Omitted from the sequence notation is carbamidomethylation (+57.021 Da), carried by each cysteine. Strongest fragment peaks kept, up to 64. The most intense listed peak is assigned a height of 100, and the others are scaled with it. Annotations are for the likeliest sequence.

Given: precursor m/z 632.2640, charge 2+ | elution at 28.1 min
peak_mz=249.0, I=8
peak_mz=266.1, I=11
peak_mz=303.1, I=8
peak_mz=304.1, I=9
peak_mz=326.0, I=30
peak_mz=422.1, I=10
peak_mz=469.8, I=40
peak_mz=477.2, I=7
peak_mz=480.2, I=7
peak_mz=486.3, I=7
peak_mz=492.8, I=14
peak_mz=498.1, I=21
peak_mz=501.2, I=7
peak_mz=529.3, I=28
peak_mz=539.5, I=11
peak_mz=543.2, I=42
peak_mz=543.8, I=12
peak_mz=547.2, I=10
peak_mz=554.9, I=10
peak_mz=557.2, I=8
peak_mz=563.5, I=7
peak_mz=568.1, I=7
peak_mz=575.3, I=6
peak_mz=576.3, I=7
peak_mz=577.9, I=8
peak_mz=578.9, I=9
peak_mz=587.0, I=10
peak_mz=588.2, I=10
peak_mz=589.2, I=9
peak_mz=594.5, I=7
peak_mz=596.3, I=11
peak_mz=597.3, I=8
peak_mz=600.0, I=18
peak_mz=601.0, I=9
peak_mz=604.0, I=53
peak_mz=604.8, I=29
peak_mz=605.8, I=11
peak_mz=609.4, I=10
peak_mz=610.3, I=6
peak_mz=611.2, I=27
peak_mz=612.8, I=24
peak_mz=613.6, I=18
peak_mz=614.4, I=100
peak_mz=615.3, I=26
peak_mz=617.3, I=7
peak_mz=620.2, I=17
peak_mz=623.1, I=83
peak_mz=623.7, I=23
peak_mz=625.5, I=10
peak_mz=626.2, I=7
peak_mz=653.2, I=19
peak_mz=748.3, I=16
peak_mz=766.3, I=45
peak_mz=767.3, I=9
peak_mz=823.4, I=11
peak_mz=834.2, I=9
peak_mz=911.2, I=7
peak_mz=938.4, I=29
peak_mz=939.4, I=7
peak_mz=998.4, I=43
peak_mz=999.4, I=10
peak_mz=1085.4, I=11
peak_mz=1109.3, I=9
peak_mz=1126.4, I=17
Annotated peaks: y2 +FC = 326.0 | y5 +IGD = 611.2 | y6 +H = 748.3 | y7 +Y = 911.2 | y8 +S = 998.4 | y9 +Q = 1126.4 | b2 +HQ = 266.1 | b5 +SYH = 653.2 | b6 +I = 766.3 | b7 +G = 823.4 | b8 +D = 938.4 | b8++ = 469.8 | b9 +F = 1085.4 | b9++ = 543.2 | y4-H2O = 480.2 | b2-NH3 = 249.0 | y4 or b4-H2O = 498.1 | prec-H2O++ = 623.1 | b6 13C = 767.3 | b8 13C = 939.4 | y8 13C = 999.4
Possible identities:
  HQSYHIGDFC (prob. 99%)
Modified residues: only the fixed ones; Calculated monoisotopic mass: 1262.5139 Da; Precursor mass error: -0.3 ppm; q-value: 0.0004; Observed mass: 1262.513 Da; Order not fixed by the main ion series: none

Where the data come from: Instrument: Orbitrap Fusion ETD; fragmentation: CID. MS2 resolution: low (0.5 m/z tolerance). The peptides are synthetic standards.